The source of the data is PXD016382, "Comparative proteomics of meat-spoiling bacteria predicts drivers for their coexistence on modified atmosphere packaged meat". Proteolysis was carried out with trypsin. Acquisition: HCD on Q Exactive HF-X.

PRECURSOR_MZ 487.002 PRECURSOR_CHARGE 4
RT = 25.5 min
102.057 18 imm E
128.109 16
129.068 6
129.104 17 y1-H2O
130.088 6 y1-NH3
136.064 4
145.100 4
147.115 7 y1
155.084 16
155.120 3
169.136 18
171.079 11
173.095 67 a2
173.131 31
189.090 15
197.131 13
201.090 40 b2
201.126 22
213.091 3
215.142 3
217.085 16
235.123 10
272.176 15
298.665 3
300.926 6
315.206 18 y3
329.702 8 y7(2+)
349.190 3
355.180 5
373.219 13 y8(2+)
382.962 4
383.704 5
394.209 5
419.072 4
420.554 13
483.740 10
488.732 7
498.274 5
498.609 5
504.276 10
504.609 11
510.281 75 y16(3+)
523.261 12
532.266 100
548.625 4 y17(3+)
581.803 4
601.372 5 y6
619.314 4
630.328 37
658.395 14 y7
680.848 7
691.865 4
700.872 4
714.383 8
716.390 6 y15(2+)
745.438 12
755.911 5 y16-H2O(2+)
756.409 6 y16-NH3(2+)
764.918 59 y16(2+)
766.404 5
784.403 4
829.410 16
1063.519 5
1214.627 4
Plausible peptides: {"AETDPGIRGDTSSGGTKPAK": "good, 90%"}
Mods: none
Theoretical neutral mass: 1943.9548 Da
Intensity explained: 41%
Bond coverage: 9 of 19
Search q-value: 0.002
Source protein: Elongation factor P (efp, A0A2R8A278)
Organism: Carnobacterium divergens
Observed mass: 1943.979 Da
Cleavage: one end was not made by the enzyme
Order not fixed by the main ion series: A1-E2, G6-S12, G15-K17, P18-A19